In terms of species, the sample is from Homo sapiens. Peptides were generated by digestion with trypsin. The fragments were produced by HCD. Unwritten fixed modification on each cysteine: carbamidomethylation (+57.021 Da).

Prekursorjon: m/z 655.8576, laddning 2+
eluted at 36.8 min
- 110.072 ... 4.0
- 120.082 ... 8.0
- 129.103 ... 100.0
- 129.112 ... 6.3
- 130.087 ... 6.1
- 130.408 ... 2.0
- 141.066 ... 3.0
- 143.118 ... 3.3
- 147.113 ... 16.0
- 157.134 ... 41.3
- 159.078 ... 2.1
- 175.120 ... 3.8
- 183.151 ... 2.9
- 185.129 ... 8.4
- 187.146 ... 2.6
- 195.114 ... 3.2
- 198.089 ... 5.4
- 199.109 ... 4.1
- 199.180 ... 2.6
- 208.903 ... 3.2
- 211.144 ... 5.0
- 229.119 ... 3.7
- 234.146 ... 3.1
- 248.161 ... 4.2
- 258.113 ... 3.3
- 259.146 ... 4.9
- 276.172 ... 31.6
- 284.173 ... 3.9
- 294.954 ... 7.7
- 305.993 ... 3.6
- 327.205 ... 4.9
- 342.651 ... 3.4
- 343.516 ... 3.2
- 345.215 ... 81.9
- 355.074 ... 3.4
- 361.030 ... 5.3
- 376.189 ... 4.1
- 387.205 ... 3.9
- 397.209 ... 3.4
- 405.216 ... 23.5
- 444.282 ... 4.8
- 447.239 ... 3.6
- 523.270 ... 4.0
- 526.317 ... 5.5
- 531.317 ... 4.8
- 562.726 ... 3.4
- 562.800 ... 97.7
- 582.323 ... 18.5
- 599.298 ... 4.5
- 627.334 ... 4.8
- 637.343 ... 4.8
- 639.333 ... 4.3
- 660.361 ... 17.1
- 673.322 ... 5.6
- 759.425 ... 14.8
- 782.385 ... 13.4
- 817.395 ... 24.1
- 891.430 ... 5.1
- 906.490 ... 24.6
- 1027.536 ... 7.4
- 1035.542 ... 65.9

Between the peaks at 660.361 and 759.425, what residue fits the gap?
A gap of 99.064 fits valine (V), residue mass 99.068.

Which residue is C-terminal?
K = lysine.

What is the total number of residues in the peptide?
Length: 11 residues.

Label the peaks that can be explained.
120.082 = immonium F, 129.103 = y1-H2O, 130.087 = y1-NH3, 147.113 = y1, 199.109 = int PT, 229.119 = int VQ(+0.98), 248.161 = y2, 259.146 = b2-NH3, 276.172 = b2, 327.205 = y3-H2O, 345.215 = y3, 376.189 = int EFV, 387.205 = b3-H2O, 405.216 = b3, 444.282 = y4, 523.270 = b9-H2O 2+, 531.317 = y5, 582.323 = y10 2+, 660.361 = y6, 759.425 = y7, 906.490 = y8, 1035.542 = y9

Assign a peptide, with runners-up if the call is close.
FKEFVQ(+0.98)SVPTK (confidence 99%)

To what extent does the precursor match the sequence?
The mass error is +6.7 ppm, as the calculated m/z is 655.8532.

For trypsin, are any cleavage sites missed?
1, located after K2.

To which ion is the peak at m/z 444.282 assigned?
m/z 444.282, ion y4, the last 4 residues (VPTK), charge 1+.